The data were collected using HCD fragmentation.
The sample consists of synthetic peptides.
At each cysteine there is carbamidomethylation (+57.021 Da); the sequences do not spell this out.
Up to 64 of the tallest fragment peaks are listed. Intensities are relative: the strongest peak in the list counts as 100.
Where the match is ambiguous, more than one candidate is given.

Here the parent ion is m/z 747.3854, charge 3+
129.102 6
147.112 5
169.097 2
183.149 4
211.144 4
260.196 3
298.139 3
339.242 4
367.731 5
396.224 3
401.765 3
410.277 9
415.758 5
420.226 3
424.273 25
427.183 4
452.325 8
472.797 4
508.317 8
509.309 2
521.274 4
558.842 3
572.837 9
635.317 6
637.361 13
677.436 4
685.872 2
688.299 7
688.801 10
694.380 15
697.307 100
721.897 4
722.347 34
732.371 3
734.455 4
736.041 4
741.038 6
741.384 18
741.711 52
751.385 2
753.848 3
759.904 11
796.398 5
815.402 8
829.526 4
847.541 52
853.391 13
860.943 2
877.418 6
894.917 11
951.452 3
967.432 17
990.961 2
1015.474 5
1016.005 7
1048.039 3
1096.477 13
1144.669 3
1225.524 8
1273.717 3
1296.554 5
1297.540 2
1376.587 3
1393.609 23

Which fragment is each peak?
y1-H2O (129.102), y1 (147.112), internal PA (169.097), a2 (183.149), b2 (211.144), y2 (260.196), internal PAE (298.139), b3 (339.242), b7²⁺ (367.731), internal LPQG (396.224), b8-NH3²⁺ (415.758), y3 (420.226), b8²⁺ (424.273), internal PAEE (427.183), b4 (452.325), b9²⁺ (472.797), b10²⁺ (508.317), y4 (521.274), b11²⁺ (572.837), y5 (635.317), b12²⁺ (637.361), b6 (677.436), b13-NH3²⁺ (685.872), y12-H2O²⁺ (688.299), y12-NH3²⁺ (688.801), b13²⁺ (694.380), y12²⁺ (697.307), y6 (722.347), b7 (734.455), precursor-H2O³⁺ (741.384), precursor-NH3³⁺ (741.711), b14-NH3²⁺ (751.385), y13²⁺ (753.848), b14²⁺ (759.904), b8-H2O (829.526), b8 (847.541), y7 (853.391), y16²⁺ (894.917), y17²⁺ (951.452), y8 (967.432), y9 (1096.477), b11 (1144.669), y10 (1225.524), b12 (1273.717), y11 (1296.554), y12-NH3 (1376.587), y12 (1393.609)

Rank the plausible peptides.
PLKLPQGLPAEENMSNTCLK, firm

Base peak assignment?
Assignment for m/z 697.307: y12²⁺, i.e. the last 12 residues (PAEENMSNTCLK), charge 2+.

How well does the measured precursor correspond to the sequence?
The error is +0.1 ppm relative to the theoretical m/z of 747.3853.

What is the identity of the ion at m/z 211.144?
The ion observed at m/z 211.144 is b2. It represents the first 2 residues (PL), charge 1+.